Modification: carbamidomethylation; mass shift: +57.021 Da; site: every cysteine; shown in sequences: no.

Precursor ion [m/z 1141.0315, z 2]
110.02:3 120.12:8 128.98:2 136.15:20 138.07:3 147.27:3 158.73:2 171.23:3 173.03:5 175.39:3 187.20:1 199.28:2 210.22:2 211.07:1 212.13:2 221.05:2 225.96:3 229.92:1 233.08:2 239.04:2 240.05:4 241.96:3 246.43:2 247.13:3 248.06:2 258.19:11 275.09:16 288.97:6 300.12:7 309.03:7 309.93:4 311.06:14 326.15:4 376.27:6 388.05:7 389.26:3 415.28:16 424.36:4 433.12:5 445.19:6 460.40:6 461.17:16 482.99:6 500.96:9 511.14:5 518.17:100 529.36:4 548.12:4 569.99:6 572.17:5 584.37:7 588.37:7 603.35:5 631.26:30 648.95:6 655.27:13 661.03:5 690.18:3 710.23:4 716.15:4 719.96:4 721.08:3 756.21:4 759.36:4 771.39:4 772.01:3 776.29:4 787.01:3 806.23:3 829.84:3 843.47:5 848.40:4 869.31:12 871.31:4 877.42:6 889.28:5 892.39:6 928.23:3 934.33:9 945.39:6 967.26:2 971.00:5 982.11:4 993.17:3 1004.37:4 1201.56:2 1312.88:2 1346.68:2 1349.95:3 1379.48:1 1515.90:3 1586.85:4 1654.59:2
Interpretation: (-17.03)-QGEYGLASICNGGGGASAM(+15.99)LIQK [0.99]
Elemental formula: C95H153N27O34S2
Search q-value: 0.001
Observed mass: 2280.048 Da
Order not fixed by the main ion series: Q1-Y4, A7-G14, S17-L20, Q22-K23
Interpreted peaks: y1-H2O at 128.98, imm(Y) at 136.15, y2-NH3 at 258.19, y2 at 275.09, y3 at 388.05, a4 at 433.12, b4 at 461.17, b5-NH3 at 500.96, b5 at 518.17, a6 at 603.35, b6 at 631.26, b8-H2O at 771.39, y7 at 806.23, y8 at 877.42, y9 at 934.33, y13-H2O at 1201.56

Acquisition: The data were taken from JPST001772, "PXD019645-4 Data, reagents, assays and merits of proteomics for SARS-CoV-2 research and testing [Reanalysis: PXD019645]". The peptides come from proteins digested with trypsin. Run on Orbitrap Fusion Lumos. Fragments were measured at unit resolution, so match them within 0.5 m/z.